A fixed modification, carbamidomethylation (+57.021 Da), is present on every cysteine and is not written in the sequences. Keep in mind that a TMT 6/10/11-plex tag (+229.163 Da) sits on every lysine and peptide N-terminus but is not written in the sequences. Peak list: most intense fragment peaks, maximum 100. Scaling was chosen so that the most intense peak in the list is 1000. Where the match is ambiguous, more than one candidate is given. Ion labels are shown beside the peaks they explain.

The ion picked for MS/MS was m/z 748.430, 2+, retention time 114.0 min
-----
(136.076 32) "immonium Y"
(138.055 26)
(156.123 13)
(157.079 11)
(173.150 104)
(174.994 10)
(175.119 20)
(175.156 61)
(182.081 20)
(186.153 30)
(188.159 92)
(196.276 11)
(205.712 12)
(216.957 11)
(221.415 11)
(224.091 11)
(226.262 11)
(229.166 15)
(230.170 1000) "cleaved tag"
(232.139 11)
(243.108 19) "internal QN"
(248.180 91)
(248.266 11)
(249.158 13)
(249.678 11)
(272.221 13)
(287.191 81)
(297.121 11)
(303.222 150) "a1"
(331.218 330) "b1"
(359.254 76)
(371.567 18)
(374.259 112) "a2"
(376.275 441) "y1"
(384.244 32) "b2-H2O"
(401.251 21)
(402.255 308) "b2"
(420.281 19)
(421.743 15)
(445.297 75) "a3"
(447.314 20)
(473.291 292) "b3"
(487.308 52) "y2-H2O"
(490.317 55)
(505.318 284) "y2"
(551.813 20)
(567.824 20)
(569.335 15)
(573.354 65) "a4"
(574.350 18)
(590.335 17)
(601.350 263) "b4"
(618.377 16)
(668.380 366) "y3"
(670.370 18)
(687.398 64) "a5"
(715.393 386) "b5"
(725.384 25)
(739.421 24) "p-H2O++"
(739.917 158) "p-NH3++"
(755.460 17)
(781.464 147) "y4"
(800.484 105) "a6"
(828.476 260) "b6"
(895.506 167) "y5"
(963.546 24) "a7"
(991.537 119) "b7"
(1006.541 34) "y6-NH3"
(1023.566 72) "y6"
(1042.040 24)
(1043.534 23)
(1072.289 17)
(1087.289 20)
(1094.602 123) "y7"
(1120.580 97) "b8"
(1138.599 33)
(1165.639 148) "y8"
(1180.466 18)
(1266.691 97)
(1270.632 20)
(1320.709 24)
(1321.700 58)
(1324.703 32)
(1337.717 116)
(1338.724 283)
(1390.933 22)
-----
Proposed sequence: TAAQNLYEK (0.99)
Modified residues: only the fixed ones | Calculated mass: 1494.8448 Da | Share of listed intensity explained: 75% | Bonds covered: 8 of 8 | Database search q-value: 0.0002 | Observed mass: 1494.845 Da

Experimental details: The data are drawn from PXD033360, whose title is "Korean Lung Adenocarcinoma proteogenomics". The sample was obtained from Homo sapiens. Sample details: material: lung tissue; clinical group: never-smoker lung adenocarcinoma without EGFR or ALK alteration; extract: tryptic peptides, high-pH reversed-phase fraction, global proteome; fraction: 19. The protein sample was treated with trypsin for digestion. How were the spectra acquired? On Q Exactive, using HCD.